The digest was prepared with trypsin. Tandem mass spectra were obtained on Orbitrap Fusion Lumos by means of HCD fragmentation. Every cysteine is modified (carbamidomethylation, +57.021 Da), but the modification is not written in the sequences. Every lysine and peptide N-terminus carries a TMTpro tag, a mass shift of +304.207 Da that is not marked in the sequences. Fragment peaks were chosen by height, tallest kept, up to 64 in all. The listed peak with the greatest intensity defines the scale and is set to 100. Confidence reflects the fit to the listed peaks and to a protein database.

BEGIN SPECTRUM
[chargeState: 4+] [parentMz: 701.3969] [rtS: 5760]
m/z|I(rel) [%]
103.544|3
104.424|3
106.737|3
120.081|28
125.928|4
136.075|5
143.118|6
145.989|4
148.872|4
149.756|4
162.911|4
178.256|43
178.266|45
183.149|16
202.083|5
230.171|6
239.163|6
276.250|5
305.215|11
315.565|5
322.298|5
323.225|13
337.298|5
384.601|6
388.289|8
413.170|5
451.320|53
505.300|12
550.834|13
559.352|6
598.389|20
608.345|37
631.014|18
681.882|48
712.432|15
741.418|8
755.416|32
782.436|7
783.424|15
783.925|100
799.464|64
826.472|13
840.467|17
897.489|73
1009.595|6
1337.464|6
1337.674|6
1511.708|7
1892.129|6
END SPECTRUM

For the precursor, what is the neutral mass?
2801.558 Da. Working: subtract the proton mass 1.00728 from the m/z, then multiply by 4.

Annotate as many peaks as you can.
120.081 [immonium F], 136.075 [immonium Y], 202.083 [internal-SN], 305.215 [cleaved tag], 451.320 [y1], 505.300 [b2], 550.834 [b4²⁺], 598.389 [y2], 608.345 [b5²⁺], 681.882 [b6²⁺], 712.432 [y3], 755.416 [b7²⁺], 782.436 [y4-NH3], 783.925 [b8²⁺], 799.464 [y4], 840.467 [b9²⁺], 897.489 [b10²⁺], 1009.595 [y6]

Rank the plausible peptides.
EAYKDFFGINPISNFK [secure]

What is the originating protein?
Sarcalumenin (Srl, Q7TQ48), residues 398 to 413.